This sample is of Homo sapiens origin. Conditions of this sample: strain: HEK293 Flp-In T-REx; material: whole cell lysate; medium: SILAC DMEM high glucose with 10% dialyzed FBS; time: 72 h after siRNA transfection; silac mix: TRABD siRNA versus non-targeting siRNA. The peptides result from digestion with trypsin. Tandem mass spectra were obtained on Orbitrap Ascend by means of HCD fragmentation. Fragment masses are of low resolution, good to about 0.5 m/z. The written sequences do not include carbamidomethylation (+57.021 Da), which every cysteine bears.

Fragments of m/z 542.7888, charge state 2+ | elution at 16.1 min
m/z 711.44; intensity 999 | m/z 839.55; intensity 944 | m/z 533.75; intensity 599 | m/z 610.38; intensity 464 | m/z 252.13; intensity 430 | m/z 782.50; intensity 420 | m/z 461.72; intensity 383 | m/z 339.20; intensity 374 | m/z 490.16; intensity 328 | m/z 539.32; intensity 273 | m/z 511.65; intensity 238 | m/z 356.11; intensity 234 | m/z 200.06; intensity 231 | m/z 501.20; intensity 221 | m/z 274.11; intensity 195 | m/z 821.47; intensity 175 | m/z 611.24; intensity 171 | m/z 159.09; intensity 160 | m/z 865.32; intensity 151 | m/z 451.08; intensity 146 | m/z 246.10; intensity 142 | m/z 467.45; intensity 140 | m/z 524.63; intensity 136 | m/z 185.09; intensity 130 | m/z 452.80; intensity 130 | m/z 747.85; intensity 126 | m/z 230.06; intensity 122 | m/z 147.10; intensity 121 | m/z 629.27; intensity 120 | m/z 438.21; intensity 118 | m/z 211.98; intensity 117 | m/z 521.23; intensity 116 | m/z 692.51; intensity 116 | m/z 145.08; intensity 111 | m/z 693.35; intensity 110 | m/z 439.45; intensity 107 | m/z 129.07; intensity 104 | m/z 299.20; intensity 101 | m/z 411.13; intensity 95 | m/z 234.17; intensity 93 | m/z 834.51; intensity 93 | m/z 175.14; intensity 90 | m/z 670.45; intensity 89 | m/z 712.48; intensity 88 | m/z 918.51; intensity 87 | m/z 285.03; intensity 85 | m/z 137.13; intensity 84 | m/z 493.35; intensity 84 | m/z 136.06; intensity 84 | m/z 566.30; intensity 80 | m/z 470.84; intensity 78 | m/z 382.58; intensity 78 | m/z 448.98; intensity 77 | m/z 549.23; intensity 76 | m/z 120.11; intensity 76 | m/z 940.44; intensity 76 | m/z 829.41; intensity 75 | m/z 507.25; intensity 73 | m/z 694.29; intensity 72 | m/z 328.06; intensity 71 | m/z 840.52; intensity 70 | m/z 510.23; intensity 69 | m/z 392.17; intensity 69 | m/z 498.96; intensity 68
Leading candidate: SGTGATATVSPK(+8) 99%
Molecular formula: C38[13C]6H77N11[15N]2O18
Calculated mass: 1083.5652 Da
Error: -1.9 ppm
Share of listed intensity explained: 57%
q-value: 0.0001
Species: Homo sapiens
Measured neutral mass: 1083.563 Da
Residues the ladder does not order: S1-G2, P11-K12
What each peak is:
* 711.44 = y(7)
* 839.55 = y(9)
* 533.75 = parent-H2O 2+
* 610.38 = y(6)
* 252.13 = y(2)
* 782.50 = y(8)
* 461.72 = y(10)-H2O 2+
* 339.20 = y(3)
* 539.32 = y(5)
* 356.11 = b(5)-H2O
* 821.47 = y(9)-H2O
* 611.24 = y(6) M+1
* 246.10 = b(3)
* 629.27 = b(8)-H2O
* 438.21 = y(4)
* 145.08 = b(2)
* 234.17 = y(2)-H2O
* 712.48 = y(7) M+1
* 285.03 = b(4)-H2O
* 137.13 = y(1)-H2O
* 470.84 = y(10) 2+
* 940.44 = y(10)
* 840.52 = y(9) M+1